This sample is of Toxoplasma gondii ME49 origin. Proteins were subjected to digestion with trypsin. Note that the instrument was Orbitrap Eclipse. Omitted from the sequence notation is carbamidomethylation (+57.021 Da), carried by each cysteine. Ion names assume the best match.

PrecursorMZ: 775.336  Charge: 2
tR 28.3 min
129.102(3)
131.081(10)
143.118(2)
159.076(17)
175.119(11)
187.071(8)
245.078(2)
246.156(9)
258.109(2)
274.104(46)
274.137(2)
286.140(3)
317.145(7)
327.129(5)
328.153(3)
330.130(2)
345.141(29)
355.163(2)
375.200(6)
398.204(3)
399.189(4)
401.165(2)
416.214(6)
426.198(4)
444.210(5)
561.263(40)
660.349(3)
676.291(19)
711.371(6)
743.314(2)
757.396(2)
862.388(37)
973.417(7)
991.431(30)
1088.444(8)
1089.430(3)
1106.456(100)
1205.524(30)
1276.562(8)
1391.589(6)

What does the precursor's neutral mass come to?
A neutral mass of 1548.657 Da follows from (m/z − 1.00728) × 2.

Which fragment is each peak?
131.081 a2 | 159.076 b2 | 175.119 y1 | 187.071 internal AD | 245.078 internal DE | 246.156 y2 | 258.109 internal ADA | 274.104 b3 | 286.140 internal DAV | 317.145 a4 | 327.129 b4-H2O | 330.130 internal EEA | 345.141 b4 | 375.200 y3 | 401.165 internal DAVD | 416.214 a5 | 426.198 b5-H2O | 444.210 b5 | 561.263 y5 | 676.291 y6 | 862.388 y8 | 973.417 y9-H2O | 991.431 y9 | 1088.444 y10-H2O | 1089.430 y10-NH3 | 1106.456 y10 | 1205.524 y11 | 1276.562 y12 | 1391.589 y13

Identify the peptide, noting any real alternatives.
{"SADAVDESVDGEEAR": "almost certain"}

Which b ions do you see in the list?
b2, b3, b4 and b5.

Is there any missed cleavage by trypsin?
None.

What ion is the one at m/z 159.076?
m/z 159.076 is labelled b2, which refers to the first 2 residues (SA), charge 1+.